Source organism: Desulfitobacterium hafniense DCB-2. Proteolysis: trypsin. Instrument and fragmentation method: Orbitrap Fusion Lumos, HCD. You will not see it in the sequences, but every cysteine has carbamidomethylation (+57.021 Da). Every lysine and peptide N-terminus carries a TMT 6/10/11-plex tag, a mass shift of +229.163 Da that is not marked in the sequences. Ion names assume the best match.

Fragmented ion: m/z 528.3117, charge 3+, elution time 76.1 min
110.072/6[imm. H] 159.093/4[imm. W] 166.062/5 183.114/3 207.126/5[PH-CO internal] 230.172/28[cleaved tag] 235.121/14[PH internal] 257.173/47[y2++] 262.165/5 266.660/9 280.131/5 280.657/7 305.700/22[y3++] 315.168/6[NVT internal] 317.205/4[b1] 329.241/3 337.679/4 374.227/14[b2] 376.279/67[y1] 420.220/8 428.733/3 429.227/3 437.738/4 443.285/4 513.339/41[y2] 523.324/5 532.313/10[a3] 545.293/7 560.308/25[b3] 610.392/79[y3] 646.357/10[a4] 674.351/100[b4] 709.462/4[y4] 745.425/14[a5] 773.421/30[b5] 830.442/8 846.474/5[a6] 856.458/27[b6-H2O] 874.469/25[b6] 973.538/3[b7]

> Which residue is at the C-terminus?
The residue is lysine (K).

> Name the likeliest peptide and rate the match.
SGWNVTVPHK - secure

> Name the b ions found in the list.
b1, b2, b3, b4, b5, b6 and b7.

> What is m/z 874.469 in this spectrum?
m/z 874.469 is due to b6, that is, the first 6 residues (SGWNVT), charge 1+.